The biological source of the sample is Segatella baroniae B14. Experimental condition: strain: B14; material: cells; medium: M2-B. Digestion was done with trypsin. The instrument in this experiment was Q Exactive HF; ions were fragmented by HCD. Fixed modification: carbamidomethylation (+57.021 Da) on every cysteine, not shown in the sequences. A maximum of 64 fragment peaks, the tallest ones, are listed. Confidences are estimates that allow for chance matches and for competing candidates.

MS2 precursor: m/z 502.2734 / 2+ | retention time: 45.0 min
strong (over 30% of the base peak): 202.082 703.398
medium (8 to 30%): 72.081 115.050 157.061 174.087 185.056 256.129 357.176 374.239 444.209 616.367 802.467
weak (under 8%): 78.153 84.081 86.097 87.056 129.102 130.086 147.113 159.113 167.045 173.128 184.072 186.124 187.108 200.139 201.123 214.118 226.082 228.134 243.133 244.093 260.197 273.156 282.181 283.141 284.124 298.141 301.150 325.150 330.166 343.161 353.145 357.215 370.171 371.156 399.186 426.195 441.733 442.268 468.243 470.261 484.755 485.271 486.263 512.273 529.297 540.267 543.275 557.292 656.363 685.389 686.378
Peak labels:
ion	m/z
b2	202.082
y6	703.398
y5	616.367
y7	802.467
b2-NH3	185.056
y3	374.239
Imm-V	72.081
int. SLEN	444.209
a2	174.087
int. LEN	357.176
y1	147.113
b4-NH3	371.156
Imm-L/I	86.097
int. EN	244.093
b3	301.150
y2	260.197
int. NV-CO	186.124
b3-NH3	284.124
int. SL	201.123
y4-H2O	485.271
y1-H2O	129.102
y1-NH3	130.086
int. SL-CO	173.128
int. NI-CO	200.139
y3-NH3	357.215
int. SLE	330.166
b2-H2O	184.072
Imm-K-NH3	84.081
Imm-N	87.056
int. VS	187.108
y6-H2O	685.389
int. LE	243.133
int. NI	228.134
a3	273.156
int. LENI	470.261
y6-NH3	686.378
int. NV	214.118
b3-H2O	283.141
int. VS-CO	159.113
int. EN-H2O	226.082
b4-H2O	370.171
Leading candidate: SNVSLENIK (0.99)
PTMs: none | Calculated mass: 1002.5346 Da | Precursor error: -2.3 ppm | Explained intensity: 80% | Species: Segatella baroniae